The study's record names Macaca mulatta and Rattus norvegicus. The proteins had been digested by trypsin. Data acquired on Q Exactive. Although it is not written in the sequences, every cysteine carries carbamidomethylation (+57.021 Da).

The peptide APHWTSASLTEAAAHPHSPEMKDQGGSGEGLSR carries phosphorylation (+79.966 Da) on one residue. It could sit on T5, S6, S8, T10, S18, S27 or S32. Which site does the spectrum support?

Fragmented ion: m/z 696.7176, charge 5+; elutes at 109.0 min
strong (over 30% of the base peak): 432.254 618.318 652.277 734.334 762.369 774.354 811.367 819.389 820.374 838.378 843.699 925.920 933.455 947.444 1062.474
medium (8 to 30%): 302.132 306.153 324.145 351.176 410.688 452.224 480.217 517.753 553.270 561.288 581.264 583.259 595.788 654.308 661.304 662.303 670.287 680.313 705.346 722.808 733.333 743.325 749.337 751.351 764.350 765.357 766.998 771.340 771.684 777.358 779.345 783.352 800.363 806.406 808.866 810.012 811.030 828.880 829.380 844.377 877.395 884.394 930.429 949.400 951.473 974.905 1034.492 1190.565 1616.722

What is seen for y_21+++ at 743.325, y_22+++ at 766.998 and y_18++ at 974.905 fits S18 and does not fit T10. Compatible with y_15++ at 774.354, y_9 at 819.389 and y_11 at 1062.474: S18. Not compatible: S27. The ions y_22+++ at 766.998, b_8 at 838.378 and y_24+++ at 843.699 fit S18 and not S8. Localized to S18: APHWTSASLTEAAAHPHS[Phospho]PEMKDQGGSGEGLSR.

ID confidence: very strong, 99%
Marked peaks: 432.254 (y_4); 561.288 (y_5); 618.318 (y_6); 705.346 (y_7); 762.369 (y_8); 819.389 (y_9); 947.444 (y_10); 1062.474 (y_11); 1190.565 (y_12); 595.788 (y_12++); 661.304 (y_13++); 774.354 (y_15++); 974.905 (y_18++); 743.325 (y_21+++); 766.998 (y_22+++); 810.012 (y_23+++); 843.699 (y_24+++); 306.153 (b_3); 680.313 (b_6); 751.351 (b_7); 838.378 (b_8); 951.473 (b_9); 930.429 (y_10-NH3); 765.357 (y_15-H2O++); 1616.722 (y_16-H3PO4); 808.866 (y_16-H3PO4++); 877.395 (y_17-H3PO4++); 925.920 (y_18-H3PO4++); 662.303 (b_6-H2O); 733.333 (b_7-H2O); 820.374 (b_8-H2O); 410.688 (b_8-H2O++); 933.455 (b_9-H2O); 1034.492 (b_10-H2O); 517.753 (b_10-H2O++); 302.132 (int TEA); 324.145 (int HW); 351.176 (int AAAH)